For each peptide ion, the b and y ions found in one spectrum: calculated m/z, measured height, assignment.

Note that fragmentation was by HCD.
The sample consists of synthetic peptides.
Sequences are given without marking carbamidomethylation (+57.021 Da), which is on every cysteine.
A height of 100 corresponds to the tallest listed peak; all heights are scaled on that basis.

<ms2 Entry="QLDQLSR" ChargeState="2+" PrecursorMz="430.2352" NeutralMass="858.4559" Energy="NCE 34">
<peakList>
  <Peak mz="731.405" intensity="11" ann="y6"/>
  <Peak mz="618.321" intensity="67" ann="y5"/>
  <Peak mz="503.294" intensity="31" ann="y4"/>
  <Peak mz="375.235" intensity="32" ann="y3"/>
  <Peak mz="366.206" intensity="3" ann="y6 2+"/>
  <Peak mz="357.177" intensity="10" ann="b3"/>
  <Peak mz="262.151" intensity="34" ann="y2"/>
  <Peak mz="242.150" intensity="12" ann="b2"/>
  <Peak mz="175.119" intensity="100" ann="y1"/>
</peakList>
</ms2>

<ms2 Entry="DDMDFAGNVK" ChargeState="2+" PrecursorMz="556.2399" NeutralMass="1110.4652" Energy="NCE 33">
<peakList>
  <Peak mz="881.419" intensity="23" ann="y8"/>
  <Peak mz="750.378" intensity="100" ann="y7"/>
  <Peak mz="635.351" intensity="88" ann="y6"/>
  <Peak mz="488.283" intensity="65" ann="y5"/>
  <Peak mz="477.129" intensity="13" ann="b4"/>
  <Peak mz="417.246" intensity="62" ann="y4"/>
  <Peak mz="362.102" intensity="13" ann="b3"/>
  <Peak mz="360.224" intensity="12" ann="y3"/>
  <Peak mz="246.181" intensity="24" ann="y2"/>
  <Peak mz="231.061" intensity="54" ann="b2"/>
  <Peak mz="147.113" intensity="60" ann="y1"/>
</peakList>
</ms2>

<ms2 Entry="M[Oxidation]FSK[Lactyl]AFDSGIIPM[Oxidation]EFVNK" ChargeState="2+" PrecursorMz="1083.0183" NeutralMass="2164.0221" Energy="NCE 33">
<peakList>
  <Peak mz="1658.744" intensity="1" ann="b14"/>
  <Peak mz="1583.777" intensity="6" ann="y14"/>
  <Peak mz="1512.740" intensity="7" ann="y13"/>
  <Peak mz="1365.672" intensity="9" ann="y12"/>
  <Peak mz="1250.645" intensity="8" ann="y11"/>
  <Peak mz="1172.529" intensity="3" ann="b10"/>
  <Peak mz="1163.613" intensity="5" ann="y10"/>
  <Peak mz="1106.591" intensity="3" ann="y9"/>
  <Peak mz="1059.445" intensity="3" ann="b9"/>
  <Peak mz="993.507" intensity="11" ann="y8"/>
  <Peak mz="915.392" intensity="2" ann="b7"/>
  <Peak mz="880.423" intensity="100" ann="y7"/>
  <Peak mz="783.371" intensity="4" ann="y6"/>
  <Peak mz="765.354" intensity="3" ann="b13 2+"/>
  <Peak mz="653.296" intensity="13" ann="b5"/>
  <Peak mz="636.335" intensity="10" ann="y5"/>
  <Peak mz="582.259" intensity="8" ann="b4"/>
  <Peak mz="507.293" intensity="19" ann="y4"/>
  <Peak mz="382.143" intensity="16" ann="b3"/>
  <Peak mz="360.224" intensity="7" ann="y3"/>
  <Peak mz="295.111" intensity="47" ann="b2"/>
  <Peak mz="261.156" intensity="19" ann="y2"/>
  <Peak mz="147.113" intensity="7" ann="y1"/>
</peakList>
</ms2>

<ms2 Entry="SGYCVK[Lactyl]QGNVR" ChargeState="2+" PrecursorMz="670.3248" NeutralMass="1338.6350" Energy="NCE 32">
<peakList>
  <Peak mz="1195.589" intensity="4" ann="y9"/>
  <Peak mz="952.419" intensity="1" ann="b8"/>
  <Peak mz="895.398" intensity="2" ann="b7"/>
  <Peak mz="872.495" intensity="57" ann="y7"/>
  <Peak mz="773.426" intensity="100" ann="y6"/>
  <Peak mz="767.339" intensity="2" ann="b6"/>
  <Peak mz="573.310" intensity="93" ann="y5"/>
  <Peak mz="445.252" intensity="43" ann="y4"/>
  <Peak mz="436.751" intensity="10" ann="y7 2+"/>
  <Peak mz="388.230" intensity="4" ann="y3"/>
  <Peak mz="387.217" intensity="2" ann="y6 2+"/>
  <Peak mz="308.124" intensity="23" ann="b3"/>
  <Peak mz="274.187" intensity="7" ann="y2"/>
  <Peak mz="175.119" intensity="48" ann="y1"/>
  <Peak mz="145.061" intensity="17" ann="b2"/>
</peakList>
</ms2>

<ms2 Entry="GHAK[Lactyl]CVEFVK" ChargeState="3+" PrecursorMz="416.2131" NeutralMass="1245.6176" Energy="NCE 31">
<peakList>
  <Peak mz="626.271" intensity="1" ann="b5"/>
  <Peak mz="621.361" intensity="35" ann="y5"/>
  <Peak mz="550.763" intensity="1" ann="b9 2+"/>
  <Peak mz="522.292" intensity="100" ann="y4"/>
  <Peak mz="466.241" intensity="71" ann="b4"/>
  <Peak mz="393.250" intensity="46" ann="y3"/>
  <Peak mz="311.184" intensity="2" ann="y5 2+"/>
  <Peak mz="266.125" intensity="33" ann="b3"/>
  <Peak mz="246.181" intensity="37" ann="y2"/>
  <Peak mz="233.624" intensity="22" ann="b4 2+"/>
  <Peak mz="197.128" intensity="4" ann="y3 2+"/>
  <Peak mz="195.088" intensity="42" ann="b2"/>
  <Peak mz="147.113" intensity="75" ann="y1"/>
</peakList>
</ms2>

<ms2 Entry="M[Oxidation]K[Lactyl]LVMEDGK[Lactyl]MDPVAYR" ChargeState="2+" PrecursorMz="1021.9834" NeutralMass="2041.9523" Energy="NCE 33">
<peakList>
  <Peak mz="1695.808" intensity="13" ann="y14"/>
  <Peak mz="1582.724" intensity="24" ann="y13"/>
  <Peak mz="1483.656" intensity="40" ann="y12"/>
  <Peak mz="1352.615" intensity="26" ann="y11"/>
  <Peak mz="1223.573" intensity="24" ann="y10"/>
  <Peak mz="1108.546" intensity="25" ann="y9"/>
  <Peak mz="1051.524" intensity="4" ann="y8"/>
  <Peak mz="851.408" intensity="4" ann="y7"/>
  <Peak mz="720.367" intensity="6" ann="y6"/>
  <Peak mz="691.352" intensity="4" ann="b5"/>
  <Peak mz="605.341" intensity="100" ann="y5"/>
  <Peak mz="560.311" intensity="13" ann="b4"/>
  <Peak mz="461.243" intensity="53" ann="b3"/>
  <Peak mz="409.219" intensity="10" ann="y3"/>
  <Peak mz="348.159" intensity="56" ann="b2"/>
  <Peak mz="338.182" intensity="10" ann="y2"/>
  <Peak mz="175.119" intensity="24" ann="y1"/>
</peakList>
</ms2>